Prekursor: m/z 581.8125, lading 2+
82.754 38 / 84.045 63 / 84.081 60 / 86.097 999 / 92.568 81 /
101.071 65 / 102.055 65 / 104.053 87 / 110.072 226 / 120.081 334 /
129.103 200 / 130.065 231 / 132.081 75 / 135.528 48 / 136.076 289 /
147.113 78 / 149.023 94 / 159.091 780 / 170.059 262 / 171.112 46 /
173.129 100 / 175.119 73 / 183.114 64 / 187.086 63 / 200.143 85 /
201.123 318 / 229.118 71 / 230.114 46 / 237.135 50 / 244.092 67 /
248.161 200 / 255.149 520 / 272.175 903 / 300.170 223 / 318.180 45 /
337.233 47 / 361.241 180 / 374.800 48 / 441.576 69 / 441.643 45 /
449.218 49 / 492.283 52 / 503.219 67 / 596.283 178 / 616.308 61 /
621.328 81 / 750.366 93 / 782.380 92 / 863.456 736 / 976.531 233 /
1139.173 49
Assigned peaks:
m/z 147.113: y1 +K
m/z 248.161: y2 +T
m/z 361.241: y3 +L
m/z 492.283: y4 +M
m/z 621.328: y5 +E
m/z 750.366: y6 +E
m/z 863.456: y7 +L
m/z 976.531: y8 +L
m/z 300.170: b2 +WL
m/z 129.103: y1-18
m/z 272.175: a2
m/z 503.219: internal LEEM
m/z 84.045: imm(E-18)
m/z 84.081: imm(K-17)
m/z 86.097: imm(L/I)
m/z 102.055: imm(E)
m/z 104.053: imm(M)
m/z 159.091: imm(W)
Assignment: WLLEEMLTK - very strong, 99%
Molecular formula: C54H87N11O15S
Mass error: +0.1 ppm
Share of listed intensity explained: 56%
Bond coverage: 8 of 8
Protein match: BAG family molecular chaperone regulator 4 (BAG4, O95429)
Position in protein: 410-418
Observed mass: 1161.610 Da
Residues whose order the peaks leave open: none

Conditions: Sample from Homo sapiens. Fragmentation method: HCD.